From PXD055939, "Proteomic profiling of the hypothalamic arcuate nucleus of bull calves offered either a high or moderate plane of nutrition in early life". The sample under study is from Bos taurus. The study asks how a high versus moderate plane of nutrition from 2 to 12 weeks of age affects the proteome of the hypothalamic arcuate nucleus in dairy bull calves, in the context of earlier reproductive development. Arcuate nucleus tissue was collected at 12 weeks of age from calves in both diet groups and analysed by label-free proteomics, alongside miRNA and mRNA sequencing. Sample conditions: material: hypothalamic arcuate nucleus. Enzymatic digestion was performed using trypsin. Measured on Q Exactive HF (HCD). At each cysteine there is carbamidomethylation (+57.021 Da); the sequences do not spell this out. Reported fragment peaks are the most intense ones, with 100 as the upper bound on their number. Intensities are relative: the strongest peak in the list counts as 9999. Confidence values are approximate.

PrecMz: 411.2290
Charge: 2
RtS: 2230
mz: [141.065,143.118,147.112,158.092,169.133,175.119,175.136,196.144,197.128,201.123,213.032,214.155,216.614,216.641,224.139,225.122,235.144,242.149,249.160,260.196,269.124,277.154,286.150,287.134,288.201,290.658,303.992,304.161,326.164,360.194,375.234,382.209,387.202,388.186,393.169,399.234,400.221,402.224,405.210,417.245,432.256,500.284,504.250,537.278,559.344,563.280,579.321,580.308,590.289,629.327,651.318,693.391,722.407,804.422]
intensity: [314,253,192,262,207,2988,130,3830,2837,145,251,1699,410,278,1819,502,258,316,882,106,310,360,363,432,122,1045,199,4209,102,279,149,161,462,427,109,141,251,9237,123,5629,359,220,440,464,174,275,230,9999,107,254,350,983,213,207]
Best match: VPYSSLR (more likely than not)
Observed mass: 820.443 Da
Fragment ions: 158.092 = y1-NH3 | 169.133 = a2 | 175.119 = y1 | 197.128 = b2 | 288.201 = y2 | 304.161 = y5-H2O²⁺ | 360.194 = b3 | 375.234 = y3 | 402.224 = parent-H2O²⁺ | 629.327 = b6-H2O